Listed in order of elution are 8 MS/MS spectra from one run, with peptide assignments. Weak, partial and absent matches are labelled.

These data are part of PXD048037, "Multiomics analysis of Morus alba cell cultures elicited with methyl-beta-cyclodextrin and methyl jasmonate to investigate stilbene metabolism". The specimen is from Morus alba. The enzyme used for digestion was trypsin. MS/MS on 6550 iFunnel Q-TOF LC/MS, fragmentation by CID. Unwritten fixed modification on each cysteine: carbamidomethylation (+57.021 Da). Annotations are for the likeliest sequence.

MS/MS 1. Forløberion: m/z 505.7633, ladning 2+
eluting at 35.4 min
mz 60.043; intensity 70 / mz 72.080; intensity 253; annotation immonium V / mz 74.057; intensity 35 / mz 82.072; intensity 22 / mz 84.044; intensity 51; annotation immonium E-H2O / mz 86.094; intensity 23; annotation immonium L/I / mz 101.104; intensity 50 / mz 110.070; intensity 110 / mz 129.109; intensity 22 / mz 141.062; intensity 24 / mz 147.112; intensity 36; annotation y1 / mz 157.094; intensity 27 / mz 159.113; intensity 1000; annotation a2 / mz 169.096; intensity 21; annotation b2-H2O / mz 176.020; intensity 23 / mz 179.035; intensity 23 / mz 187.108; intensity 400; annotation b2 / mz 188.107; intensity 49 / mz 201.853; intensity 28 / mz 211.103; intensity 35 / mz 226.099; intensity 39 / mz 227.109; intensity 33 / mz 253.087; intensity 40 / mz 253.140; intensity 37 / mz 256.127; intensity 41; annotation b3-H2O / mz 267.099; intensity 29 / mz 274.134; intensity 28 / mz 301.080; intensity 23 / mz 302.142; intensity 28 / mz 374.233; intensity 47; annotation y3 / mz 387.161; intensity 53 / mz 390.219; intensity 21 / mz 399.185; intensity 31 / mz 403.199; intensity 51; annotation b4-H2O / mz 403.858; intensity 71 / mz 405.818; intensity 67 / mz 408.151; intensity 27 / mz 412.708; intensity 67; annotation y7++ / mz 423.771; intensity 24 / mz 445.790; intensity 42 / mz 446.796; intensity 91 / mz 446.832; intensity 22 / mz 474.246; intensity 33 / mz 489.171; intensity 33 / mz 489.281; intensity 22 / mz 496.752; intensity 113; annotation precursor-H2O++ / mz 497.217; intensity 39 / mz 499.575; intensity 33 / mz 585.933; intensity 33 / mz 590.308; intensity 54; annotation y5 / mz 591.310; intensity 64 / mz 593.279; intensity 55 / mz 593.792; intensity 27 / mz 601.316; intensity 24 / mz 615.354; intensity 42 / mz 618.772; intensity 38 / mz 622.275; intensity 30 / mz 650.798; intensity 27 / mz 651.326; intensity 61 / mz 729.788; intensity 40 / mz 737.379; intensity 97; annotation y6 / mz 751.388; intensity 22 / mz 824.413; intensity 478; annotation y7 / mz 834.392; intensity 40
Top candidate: SVSFSEINK
Assignment confidence: 95%

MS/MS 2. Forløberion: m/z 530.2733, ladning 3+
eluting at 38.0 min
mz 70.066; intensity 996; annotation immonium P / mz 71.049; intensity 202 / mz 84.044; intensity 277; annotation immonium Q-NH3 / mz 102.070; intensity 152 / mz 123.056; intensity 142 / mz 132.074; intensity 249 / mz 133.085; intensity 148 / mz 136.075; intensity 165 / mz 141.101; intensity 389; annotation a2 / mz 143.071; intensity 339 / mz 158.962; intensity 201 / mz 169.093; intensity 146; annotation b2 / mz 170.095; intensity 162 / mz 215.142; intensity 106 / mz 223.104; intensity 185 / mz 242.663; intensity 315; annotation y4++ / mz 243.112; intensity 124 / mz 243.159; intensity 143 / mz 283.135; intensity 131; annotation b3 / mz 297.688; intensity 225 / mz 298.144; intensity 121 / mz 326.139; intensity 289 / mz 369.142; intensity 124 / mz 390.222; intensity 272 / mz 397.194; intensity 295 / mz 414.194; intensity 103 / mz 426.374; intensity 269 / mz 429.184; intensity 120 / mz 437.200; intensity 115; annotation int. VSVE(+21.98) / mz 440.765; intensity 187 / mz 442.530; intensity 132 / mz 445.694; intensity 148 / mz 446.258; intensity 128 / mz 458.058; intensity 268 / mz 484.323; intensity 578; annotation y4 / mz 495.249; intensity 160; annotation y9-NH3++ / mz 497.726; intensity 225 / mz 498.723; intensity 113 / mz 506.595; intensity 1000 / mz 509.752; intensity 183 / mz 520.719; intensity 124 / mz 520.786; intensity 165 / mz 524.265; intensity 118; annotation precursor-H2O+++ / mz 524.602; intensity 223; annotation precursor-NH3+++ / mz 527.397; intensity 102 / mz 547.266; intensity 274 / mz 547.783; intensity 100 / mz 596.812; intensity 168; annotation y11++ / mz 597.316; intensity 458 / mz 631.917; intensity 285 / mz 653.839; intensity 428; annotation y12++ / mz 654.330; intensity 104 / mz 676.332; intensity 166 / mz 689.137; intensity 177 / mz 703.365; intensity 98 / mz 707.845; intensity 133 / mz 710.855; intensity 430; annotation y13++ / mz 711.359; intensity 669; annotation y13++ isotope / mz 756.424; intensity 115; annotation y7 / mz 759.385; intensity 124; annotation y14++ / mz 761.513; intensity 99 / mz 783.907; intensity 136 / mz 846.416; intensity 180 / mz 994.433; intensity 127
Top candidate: APNNVSVEGSQPVIR with a sodium ion in place of a proton (+21.982 Da) (unlocalised)
Assignment confidence: 30%
Alternatives: something else, probability 70%

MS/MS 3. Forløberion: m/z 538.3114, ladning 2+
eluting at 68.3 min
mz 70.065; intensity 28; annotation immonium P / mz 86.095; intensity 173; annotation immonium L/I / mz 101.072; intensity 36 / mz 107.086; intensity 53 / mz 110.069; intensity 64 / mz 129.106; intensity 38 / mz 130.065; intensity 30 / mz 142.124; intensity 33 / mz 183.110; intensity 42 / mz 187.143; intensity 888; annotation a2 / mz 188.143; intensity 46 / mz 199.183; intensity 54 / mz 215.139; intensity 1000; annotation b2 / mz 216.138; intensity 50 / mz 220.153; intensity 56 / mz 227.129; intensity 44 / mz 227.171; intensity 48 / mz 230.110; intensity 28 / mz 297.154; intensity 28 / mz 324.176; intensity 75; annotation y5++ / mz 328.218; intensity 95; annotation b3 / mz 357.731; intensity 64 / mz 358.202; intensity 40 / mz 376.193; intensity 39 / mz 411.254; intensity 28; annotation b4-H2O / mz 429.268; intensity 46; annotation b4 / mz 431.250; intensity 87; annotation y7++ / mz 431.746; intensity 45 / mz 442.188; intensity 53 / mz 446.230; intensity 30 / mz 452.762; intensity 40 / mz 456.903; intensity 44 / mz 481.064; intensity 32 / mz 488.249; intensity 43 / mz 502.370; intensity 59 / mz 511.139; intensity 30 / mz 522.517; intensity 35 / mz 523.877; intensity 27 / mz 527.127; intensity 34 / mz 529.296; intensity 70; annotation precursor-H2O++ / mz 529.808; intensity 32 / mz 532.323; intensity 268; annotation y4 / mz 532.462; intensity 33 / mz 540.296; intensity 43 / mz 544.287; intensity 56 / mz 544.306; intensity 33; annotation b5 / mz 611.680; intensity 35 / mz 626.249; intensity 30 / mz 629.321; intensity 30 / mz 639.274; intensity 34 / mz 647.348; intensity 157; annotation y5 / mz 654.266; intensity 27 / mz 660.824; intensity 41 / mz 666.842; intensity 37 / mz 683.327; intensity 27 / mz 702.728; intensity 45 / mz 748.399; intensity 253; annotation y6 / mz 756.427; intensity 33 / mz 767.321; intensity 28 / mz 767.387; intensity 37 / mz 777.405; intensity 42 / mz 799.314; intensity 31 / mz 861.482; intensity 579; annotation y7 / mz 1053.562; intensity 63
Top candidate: TLLTDPIFR
Assignment confidence: 90%
Source protein: L-ascorbate peroxidase (APX, A0A2P1EDR3)

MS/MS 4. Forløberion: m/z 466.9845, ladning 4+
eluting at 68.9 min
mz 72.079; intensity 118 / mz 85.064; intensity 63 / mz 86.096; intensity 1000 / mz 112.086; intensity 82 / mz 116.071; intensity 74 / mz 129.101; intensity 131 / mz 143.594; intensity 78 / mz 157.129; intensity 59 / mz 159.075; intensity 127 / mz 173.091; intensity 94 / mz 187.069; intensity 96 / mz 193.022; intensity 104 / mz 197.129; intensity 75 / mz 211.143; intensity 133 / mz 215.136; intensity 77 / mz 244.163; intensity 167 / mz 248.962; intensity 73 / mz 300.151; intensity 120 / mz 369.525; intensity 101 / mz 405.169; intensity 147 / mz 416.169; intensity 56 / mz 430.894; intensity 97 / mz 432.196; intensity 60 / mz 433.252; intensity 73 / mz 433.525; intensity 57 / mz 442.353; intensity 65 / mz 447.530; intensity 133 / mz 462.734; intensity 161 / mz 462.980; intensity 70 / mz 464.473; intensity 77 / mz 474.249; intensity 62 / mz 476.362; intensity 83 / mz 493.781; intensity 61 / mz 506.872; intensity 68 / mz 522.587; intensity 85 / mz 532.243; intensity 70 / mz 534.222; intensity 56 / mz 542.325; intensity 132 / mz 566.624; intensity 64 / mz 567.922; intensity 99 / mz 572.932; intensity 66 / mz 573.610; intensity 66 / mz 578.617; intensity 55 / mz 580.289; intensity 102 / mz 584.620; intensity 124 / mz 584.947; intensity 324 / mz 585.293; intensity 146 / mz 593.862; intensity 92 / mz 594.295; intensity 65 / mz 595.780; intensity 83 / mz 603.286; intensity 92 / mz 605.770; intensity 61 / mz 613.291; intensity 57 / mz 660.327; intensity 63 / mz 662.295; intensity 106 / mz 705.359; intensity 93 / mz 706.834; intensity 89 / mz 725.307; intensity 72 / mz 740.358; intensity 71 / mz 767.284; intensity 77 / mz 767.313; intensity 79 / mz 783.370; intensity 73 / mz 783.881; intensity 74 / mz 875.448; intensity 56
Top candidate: unassigned

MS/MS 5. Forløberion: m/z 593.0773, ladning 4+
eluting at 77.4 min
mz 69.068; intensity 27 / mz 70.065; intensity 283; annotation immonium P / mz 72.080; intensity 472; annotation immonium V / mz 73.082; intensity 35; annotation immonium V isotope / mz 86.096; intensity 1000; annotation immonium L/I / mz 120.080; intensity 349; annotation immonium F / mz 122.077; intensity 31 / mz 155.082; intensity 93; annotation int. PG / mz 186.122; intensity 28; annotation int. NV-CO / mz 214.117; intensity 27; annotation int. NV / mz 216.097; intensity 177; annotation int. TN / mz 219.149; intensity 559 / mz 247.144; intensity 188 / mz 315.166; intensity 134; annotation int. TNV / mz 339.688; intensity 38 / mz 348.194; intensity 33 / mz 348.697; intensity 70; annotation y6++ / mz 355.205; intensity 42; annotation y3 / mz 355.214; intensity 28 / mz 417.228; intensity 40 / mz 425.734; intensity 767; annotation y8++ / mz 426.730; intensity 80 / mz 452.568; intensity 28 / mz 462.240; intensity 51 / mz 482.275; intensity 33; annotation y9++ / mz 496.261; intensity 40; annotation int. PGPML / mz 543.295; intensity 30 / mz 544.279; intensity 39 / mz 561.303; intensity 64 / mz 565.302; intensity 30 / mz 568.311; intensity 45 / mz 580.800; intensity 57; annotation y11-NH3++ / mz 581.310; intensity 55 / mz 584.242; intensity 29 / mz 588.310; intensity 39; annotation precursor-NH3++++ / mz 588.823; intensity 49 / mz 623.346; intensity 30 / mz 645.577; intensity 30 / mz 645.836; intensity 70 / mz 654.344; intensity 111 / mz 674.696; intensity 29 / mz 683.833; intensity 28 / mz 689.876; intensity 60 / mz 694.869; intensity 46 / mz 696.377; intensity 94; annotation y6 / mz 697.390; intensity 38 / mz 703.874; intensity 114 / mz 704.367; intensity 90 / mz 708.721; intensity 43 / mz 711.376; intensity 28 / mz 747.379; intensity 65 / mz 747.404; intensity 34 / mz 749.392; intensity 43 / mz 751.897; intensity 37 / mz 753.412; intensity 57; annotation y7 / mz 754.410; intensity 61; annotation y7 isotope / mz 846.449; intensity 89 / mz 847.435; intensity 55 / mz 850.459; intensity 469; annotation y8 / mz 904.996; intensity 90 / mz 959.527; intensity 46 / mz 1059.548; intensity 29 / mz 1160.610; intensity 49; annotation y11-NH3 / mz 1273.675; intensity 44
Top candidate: FATNVPGVYAIGDVIPGPMLAHK via the M+2 peak
Assignment confidence: 35%
Alternatives: something else, probability 65%

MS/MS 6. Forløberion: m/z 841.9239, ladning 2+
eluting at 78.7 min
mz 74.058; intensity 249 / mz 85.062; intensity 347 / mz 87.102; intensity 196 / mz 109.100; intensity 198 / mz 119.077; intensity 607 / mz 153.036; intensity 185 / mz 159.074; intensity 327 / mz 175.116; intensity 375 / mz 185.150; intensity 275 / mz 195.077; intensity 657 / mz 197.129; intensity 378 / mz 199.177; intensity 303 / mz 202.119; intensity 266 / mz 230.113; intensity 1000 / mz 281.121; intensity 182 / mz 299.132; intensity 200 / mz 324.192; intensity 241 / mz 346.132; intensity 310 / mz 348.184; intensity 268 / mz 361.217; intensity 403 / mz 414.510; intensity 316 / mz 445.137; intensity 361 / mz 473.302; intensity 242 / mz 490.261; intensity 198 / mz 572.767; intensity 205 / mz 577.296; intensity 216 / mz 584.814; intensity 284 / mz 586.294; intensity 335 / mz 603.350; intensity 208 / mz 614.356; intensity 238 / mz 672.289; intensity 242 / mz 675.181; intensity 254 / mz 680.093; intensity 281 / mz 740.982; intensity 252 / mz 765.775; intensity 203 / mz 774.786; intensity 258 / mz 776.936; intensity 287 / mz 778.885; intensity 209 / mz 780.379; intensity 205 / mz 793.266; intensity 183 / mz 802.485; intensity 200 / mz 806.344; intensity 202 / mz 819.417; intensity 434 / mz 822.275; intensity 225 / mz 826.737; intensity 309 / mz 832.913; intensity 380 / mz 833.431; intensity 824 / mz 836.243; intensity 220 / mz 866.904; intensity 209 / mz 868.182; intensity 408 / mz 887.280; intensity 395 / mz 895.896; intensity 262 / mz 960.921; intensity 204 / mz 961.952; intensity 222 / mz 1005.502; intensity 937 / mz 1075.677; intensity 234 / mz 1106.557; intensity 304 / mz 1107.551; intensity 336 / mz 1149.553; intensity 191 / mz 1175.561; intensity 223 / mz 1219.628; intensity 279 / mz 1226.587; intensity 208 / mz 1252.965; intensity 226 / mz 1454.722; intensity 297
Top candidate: no peptide assigned

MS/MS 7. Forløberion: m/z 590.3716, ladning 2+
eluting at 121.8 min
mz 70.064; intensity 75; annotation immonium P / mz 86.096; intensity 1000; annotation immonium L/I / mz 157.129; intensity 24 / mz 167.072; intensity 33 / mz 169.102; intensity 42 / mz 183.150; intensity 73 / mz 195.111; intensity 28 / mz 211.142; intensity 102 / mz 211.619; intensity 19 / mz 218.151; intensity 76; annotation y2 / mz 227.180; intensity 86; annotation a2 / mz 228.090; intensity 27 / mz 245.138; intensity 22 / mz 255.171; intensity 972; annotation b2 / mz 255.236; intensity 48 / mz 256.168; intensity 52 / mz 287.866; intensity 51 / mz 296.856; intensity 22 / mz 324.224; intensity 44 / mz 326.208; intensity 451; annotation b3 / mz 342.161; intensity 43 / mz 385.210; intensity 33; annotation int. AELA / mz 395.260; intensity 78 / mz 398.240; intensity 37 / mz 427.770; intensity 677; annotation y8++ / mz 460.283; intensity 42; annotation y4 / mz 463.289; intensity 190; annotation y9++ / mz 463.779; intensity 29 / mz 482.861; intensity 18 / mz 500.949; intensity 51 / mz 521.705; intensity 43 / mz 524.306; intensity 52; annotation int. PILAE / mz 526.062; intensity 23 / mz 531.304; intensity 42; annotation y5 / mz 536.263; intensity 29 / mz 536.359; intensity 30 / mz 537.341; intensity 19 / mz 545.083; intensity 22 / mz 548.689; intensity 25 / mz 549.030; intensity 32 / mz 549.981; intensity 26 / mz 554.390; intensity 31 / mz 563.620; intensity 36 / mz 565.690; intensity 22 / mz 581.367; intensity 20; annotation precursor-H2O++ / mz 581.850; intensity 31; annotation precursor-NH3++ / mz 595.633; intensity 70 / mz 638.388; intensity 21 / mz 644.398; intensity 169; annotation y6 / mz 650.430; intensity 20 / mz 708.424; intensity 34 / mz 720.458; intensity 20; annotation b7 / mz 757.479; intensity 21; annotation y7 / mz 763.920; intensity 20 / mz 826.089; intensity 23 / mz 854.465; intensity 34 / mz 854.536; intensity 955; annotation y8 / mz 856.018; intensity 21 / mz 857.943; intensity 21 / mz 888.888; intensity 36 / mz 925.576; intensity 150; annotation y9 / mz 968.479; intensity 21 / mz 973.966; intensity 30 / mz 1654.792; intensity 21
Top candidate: (+27.99)-LIAPILAELAK
Assignment confidence: 85%
Alternatives: something else, probability 15%
Source protein: Thioredoxin H-type 1 (L484_021898, W9S3Z3)

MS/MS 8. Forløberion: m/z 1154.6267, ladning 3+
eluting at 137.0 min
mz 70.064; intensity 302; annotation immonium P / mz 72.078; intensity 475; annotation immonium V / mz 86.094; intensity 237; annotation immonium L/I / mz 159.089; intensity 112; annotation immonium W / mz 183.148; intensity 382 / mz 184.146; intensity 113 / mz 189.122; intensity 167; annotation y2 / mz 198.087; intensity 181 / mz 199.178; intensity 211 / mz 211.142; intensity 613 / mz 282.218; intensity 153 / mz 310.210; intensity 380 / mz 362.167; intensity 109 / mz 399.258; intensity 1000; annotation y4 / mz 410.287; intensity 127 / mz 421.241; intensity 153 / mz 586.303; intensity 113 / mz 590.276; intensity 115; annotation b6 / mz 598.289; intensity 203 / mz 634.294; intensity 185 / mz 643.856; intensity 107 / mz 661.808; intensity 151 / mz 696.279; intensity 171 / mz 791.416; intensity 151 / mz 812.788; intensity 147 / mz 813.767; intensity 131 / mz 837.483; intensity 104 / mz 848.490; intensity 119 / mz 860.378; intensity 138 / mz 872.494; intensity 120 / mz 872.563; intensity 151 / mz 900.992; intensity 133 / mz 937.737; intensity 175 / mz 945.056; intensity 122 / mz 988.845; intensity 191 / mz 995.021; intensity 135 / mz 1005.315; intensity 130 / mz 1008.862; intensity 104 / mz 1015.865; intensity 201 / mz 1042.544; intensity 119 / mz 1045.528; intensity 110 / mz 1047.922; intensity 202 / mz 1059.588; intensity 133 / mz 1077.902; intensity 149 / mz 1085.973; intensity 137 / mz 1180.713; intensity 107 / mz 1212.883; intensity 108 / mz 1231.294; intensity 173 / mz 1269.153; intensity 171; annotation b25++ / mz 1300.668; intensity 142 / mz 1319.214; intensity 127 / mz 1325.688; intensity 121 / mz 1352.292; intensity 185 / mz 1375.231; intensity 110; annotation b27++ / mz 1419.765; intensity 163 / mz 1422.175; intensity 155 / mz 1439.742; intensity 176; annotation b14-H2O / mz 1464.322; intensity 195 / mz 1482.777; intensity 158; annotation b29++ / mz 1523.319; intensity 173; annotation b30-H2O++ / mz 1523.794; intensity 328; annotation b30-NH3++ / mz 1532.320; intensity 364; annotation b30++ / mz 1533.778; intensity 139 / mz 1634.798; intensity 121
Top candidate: KSTTGDGLEWGVLLGFGPGLTVETVVLQSVPIVA plus a sodium ion in place of a proton (+21.982 Da), site not determined
Assignment confidence: 40%
Alternatives: something else, probability 60%